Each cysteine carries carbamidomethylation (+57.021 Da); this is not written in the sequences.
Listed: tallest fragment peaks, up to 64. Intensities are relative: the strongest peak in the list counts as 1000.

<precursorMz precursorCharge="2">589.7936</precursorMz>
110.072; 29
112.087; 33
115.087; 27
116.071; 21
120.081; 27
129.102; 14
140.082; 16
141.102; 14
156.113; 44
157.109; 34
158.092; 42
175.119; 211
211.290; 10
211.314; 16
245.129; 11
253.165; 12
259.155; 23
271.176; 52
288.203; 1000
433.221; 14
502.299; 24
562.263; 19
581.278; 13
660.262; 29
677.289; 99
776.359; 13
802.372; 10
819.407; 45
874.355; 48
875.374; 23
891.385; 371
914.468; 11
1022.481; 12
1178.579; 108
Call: RFEEDVDIR, probability 99%
Theoretical neutral mass: 1177.5728 Da; Mass error: -0.1 ppm; Cleavages seen: 7 of 8; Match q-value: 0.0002; Taxon: Cupriavidus necator; Measured neutral mass: 1177.573 Da; Order taken from the database: F2-E3
Explained peaks: immonium R-NH3 = 112.09 | immonium F = 120.08 | y1-H2O = 157.11 | y1-NH3 = 158.09 | y1 = 175.12 | y2-NH3 = 271.18 | y2 = 288.20 | b3 = 433.22 | y4 = 502.30 | b4 = 562.26 | precursor-NH3++ = 581.28 | b5-NH3 = 660.26 | b5 = 677.29 | b6 = 776.36 | b7-NH3 = 874.36 | b7 = 891.39 | y8 = 1022.48 | precursor = 1178.58

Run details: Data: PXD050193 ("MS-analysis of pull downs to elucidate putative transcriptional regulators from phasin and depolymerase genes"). The sample comes from Cupriavidus necator H16. The proteins were cleaved with trypsin. Instrument of acquisition: Q Exactive HF. Where isotope peaks gave a fragment's charge, it was converted to its singly charged m/z.